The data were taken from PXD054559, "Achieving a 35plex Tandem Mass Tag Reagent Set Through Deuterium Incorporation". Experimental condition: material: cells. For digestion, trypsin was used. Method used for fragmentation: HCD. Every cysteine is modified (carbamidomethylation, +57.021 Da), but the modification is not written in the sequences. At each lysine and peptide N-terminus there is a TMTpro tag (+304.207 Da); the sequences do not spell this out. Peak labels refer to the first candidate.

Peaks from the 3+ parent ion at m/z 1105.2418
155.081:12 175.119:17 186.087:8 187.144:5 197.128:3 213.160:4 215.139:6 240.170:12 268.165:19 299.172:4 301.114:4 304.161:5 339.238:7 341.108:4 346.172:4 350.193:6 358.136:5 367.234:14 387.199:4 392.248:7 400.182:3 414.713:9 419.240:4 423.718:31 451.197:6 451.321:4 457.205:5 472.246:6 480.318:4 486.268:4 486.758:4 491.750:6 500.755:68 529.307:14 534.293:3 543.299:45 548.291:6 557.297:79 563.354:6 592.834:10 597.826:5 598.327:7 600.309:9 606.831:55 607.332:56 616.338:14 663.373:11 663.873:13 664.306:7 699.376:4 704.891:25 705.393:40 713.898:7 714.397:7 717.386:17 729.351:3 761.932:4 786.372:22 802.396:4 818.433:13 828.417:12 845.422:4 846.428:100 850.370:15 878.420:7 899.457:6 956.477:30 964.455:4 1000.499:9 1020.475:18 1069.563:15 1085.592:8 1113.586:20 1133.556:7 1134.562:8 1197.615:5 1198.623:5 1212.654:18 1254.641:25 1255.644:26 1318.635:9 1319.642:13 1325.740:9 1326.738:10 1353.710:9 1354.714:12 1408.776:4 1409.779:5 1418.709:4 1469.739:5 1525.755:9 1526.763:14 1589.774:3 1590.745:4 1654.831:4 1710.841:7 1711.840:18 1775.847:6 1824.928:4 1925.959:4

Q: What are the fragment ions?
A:
175.119 → y1 +R
304.161 → y2 +E
451.197 → y3 +M[Oxidation]
664.306 → y5 +NV
850.370 → y7 +GE
1020.475 → y9 +GL
1133.556 → y10 +L
1318.635 → y12 +GQ
1589.774 → y15 +GDV
392.248 → b1 +S
529.307 → b2 +H
616.338 → b3 +S
717.386 → b4 +T
846.428 → b5 +E
423.718 → b5++
472.246 → b6++ +P
1000.499 → b7 +G
500.755 → b7++
1113.586 → b8 +L
557.297 → b8++
1212.654 → b9 +V
606.831 → b9++
1325.740 → b10 +L
663.373 → b10++
713.898 → b11++ +T
387.199 → y3-CH4SO
486.268 → y4-CH4SO
600.309 → y5-CH4SO
729.351 → y6-CH4SO
899.457 → y8-CH4SO
956.477 → y9-CH4SO
1069.563 → y10-CH4SO
1197.615 → y11-CH4SO
1254.641 → y12-CH4SO
1353.710 → y13-CH4SO
1525.755 → y15-CH4SO
786.372 → y15-H2O++
1710.841 → y17-CH4SO
598.327 → b3-H2O
699.376 → b4-H2O
350.193 → b4-H2O++
828.417 → b5-H2O
414.713 → b5-H2O++
491.750 → b7-H2O++
548.291 → b8-H2O++
597.826 → b9-H2O++
1408.776 → b11-H2O
704.891 → b11-H2O++
818.433 → a5
1085.592 → a8
155.081 → int. PG
186.087 → int. GQ
187.144 → int. LT-CO
197.128 → int. LT-H2O
213.160 → int. LV
215.139 → int. LT
268.165 → int. PGL
299.172 → int. LGQ
301.114 → int. QGD
358.136 → int. GQGD
367.234 → int. PGLV
400.182 → int. QGDV
480.318 → int. PGLVL
607.332 → b9++ isotope
663.873 → b10++ isotope
705.393 → b11-H2O++ isotope
714.397 → b11++ isotope
1134.562 → y10 isotope
1198.623 → y11-CH4SO isotope
1255.644 → y12-CH4SO isotope
1319.642 → y12 isotope
1326.738 → b10 isotope
1354.714 → y13-CH4SO isotope
1409.779 → b11-H2O isotope
1526.763 → y15-CH4SO isotope

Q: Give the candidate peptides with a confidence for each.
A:
  SHSTEPGLVLTLGQGDVGQLGLGENVM[Oxidation]ER | 99%

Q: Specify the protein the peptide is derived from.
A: Regulator of chromosome condensation (RCC1, P18754), residues 29 to 57.

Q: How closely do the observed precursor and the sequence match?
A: We calculate m/z 1105.2388, so the error is +2.7 ppm.